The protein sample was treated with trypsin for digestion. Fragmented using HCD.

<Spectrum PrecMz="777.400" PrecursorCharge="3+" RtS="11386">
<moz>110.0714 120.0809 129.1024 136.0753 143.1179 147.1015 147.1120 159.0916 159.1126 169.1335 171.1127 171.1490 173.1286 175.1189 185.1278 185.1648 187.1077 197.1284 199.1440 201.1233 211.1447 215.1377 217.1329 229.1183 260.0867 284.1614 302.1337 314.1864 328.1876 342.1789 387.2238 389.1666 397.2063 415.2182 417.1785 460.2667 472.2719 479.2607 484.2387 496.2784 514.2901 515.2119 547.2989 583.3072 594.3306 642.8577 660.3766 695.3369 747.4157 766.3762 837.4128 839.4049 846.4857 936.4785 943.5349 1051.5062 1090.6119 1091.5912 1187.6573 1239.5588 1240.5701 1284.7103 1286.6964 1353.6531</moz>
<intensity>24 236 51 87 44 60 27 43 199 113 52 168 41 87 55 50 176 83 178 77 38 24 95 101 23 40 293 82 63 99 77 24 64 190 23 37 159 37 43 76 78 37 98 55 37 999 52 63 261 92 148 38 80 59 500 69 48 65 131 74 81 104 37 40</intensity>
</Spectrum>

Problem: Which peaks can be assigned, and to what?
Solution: 120.0809 = Imm-F, 159.0916 = Imm-W, 159.1126 = a2, 169.1335 = int. PV-CO, 173.1286 = int. SL-CO, 175.1189 = y1, 187.1077 = b2, 197.1284 = int. PV, 201.1233 = int. SL, 229.1183 = int. DL, 260.0867 = int. DGS, 284.1614 = int. PVS, 302.1337 = b3, 328.1876 = int. VDL, 342.1789 = int. PPF, 387.2238 = a4, 389.1666 = int. SSVD, 397.2063 = b4-H2O, 415.2182 = b4, 460.2667 = y3, 472.2719 = y8^2, 496.2784 = b5-H2O, 514.2901 = b5, 547.2989 = y4, 583.3072 = b6-H2O, 594.3306 = y10^2, 642.8577 = y11^2, 660.3766 = y5, 747.4157 = y6, 846.4857 = y7, 943.5349 = y8, 1090.6119 = y9, 1187.6573 = y10, 1284.7103 = y11

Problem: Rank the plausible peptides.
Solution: {"SVDLVSSVDGSPPFPVSLSWVR": 0.90}